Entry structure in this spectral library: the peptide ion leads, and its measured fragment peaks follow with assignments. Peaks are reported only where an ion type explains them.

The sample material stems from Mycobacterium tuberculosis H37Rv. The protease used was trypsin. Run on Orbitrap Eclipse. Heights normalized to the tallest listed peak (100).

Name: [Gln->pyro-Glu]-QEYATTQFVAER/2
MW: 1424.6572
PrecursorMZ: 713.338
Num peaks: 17
120.081 14 imm F
136.076 100 imm Y
175.119 33 y1
304.164 10 y2
375.200 41 y3
404.148 55 b3
474.267 23 y4
475.187 18 b4
502.768 11 y9-H2O^2
558.215 14 b5-H2O
621.338 51 y5
659.269 15 b6-H2O
732.368 12 y6-NH3
749.393 43 y6
850.444 78 y7
951.494 74 y8
1004.508 11 y9-H2O
Match confidence: 99%

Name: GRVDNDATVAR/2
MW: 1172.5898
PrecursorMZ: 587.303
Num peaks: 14
112.087 11 imm R-NH3
158.093 21 y1-NH3
175.119 100 y1
197.103 30 b2-NH3
428.224 49 b4
517.310 82 y5
542.262 23 b5
578.307 37 precursor-H2O^2
578.793 39 precursor-NH3^2
657.296 76 b6
746.377 34 y7
861.413 30 y8
960.480 20 y9
999.492 24 b10
Match confidence: 99%

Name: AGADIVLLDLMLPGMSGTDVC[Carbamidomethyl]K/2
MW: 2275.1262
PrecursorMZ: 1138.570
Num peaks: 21
155.081 16 int(PG)
183.150 19 int(LP-CO)
185.164 10 int(IV-CO)
211.145 21 int(LP)
213.160 18 int(IV)
229.118 14 int(DI)
268.168 13 int(LPG)
307.145 25 y2
315.131 61 b4
400.220 22 a5
406.213 15 y3
428.215 39 b5
441.274 11 int(DIVL)
521.243 15 y4
527.287 29 b6
640.365 17 b7
679.306 17 y6
766.351 22 y7
1033.457 21 y10-H2O
1051.456 100 y10
1164.532 21 y11
Match confidence: 99%

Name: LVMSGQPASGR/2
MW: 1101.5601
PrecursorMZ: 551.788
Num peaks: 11
175.118 8 y1
185.164 54 a2
213.159 22 b2
404.157 6 int(MSGQ)
470.244 5 b5-H2O
487.262 64 y5
615.320 7 y6
672.342 28 y7
759.375 51 y8
890.414 100 y9
989.478 6 y10
Match confidence: 99%